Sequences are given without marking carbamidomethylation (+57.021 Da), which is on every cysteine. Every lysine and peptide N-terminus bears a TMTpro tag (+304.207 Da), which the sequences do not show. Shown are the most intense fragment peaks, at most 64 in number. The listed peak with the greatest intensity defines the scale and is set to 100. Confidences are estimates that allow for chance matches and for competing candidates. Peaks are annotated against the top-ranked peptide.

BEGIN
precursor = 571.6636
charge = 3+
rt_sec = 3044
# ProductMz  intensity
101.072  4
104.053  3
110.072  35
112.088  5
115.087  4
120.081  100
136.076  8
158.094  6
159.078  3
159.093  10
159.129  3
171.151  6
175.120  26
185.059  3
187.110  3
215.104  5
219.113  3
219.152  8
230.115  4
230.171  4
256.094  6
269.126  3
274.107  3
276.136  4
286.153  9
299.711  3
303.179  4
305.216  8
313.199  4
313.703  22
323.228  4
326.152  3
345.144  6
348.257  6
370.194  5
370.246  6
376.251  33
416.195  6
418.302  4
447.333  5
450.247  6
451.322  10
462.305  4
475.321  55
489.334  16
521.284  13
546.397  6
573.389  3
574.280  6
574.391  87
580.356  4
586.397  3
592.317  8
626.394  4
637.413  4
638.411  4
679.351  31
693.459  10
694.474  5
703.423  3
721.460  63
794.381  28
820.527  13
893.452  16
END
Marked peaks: 175.120: y1, 303.179: y2, 450.247: y3, 521.284: y4, 592.317: y5, 679.351: y6, 794.381: y7, 893.452: y8, 376.251: b1, 475.321: b2, 574.391: b3, 721.460: b4, 820.527: b5, 158.094: y1-NH3, 286.153: y2-NH3, 348.257: a1, 447.333: a2, 546.397: a3, 693.459: a4, 159.078: int SA, 187.110: int VD-CO, 215.104: int VD, 219.113: int AF, 230.115: int SAA, 276.136: int FQ, 345.144: int DSAA, 101.072: imm. Q, 112.088: imm. R-NH3, 120.081: imm. F, 305.216: cleaved tag
Candidates, best first:
1. AVVFVVDSAAFQR: 0.99
Chemical formula: C73[13C]7H126N18[15N]2O21 | Bonds covered: 12 of 12 | Protein match: Signal recognition particle receptor subunit beta (Srprb, P47758) | Species: Mus musculus

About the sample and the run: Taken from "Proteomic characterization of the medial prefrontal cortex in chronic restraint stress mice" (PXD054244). The sample was obtained from Mus musculus. Medial prefrontal cortex lysed in SDS buffer with protease inhibitors, reduced with DTT, alkylated with iodoacetamide, acetone precipitated, digested, TMT labelled; LC-MS/MS on Orbitrap Fusion Lumos. Experimental condition: material: medial prefrontal cortex. The protein sample was treated with trypsin for digestion. Spectra from Orbitrap Fusion Lumos.